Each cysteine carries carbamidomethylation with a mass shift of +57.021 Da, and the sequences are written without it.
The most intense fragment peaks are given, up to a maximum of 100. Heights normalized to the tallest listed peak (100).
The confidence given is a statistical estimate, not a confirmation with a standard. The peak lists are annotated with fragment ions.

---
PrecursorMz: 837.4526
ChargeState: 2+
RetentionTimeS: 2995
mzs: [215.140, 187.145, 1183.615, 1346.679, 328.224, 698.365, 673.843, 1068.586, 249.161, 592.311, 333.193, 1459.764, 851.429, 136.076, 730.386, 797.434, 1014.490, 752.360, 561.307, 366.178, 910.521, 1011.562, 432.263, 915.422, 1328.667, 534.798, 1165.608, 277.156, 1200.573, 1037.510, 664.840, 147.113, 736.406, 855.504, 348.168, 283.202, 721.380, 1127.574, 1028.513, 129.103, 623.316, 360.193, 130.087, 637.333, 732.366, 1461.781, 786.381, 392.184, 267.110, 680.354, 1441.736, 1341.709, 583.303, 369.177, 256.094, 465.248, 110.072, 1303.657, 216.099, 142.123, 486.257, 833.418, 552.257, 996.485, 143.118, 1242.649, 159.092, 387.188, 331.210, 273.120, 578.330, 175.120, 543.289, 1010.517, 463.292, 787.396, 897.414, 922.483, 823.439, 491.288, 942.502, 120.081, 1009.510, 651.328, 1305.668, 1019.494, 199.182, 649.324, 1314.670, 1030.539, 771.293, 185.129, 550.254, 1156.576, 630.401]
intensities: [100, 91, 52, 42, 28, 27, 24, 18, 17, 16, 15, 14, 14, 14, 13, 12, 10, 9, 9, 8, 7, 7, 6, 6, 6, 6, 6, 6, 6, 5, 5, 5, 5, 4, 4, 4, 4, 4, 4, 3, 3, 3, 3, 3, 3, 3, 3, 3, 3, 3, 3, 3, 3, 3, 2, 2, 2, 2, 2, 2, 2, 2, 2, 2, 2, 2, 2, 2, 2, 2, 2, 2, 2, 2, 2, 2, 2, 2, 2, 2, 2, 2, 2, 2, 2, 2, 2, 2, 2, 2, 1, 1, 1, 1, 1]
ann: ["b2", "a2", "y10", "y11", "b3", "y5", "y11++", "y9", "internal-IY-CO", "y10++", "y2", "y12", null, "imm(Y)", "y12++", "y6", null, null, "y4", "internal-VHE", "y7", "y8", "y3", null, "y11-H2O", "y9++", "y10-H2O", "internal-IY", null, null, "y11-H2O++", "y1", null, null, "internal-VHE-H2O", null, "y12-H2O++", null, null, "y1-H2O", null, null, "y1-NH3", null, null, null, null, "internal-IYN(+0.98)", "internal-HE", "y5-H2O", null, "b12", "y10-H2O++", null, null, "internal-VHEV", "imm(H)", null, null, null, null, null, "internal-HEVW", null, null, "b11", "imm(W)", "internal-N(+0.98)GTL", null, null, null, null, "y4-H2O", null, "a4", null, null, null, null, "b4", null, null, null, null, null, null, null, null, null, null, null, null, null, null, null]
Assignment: TIIYN(+0.98)GTLVHEVWK
Estimated probability: 99%
PTMs: deamidation on N5
Elemental formula: C79H120N18O22
Calculated monoisotopic mass: 1672.8825 Da
Error: +4.9 ppm
Explained intensity: 80%
Backbone bonds with an ion: 12 of 13
Organism: Homo sapiens
Observed mass: 1672.891 Da
Order not shown by the fragments: T1-I2

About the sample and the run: Sample organism: Homo sapiens. Spectra were acquired by HCD fragmentation.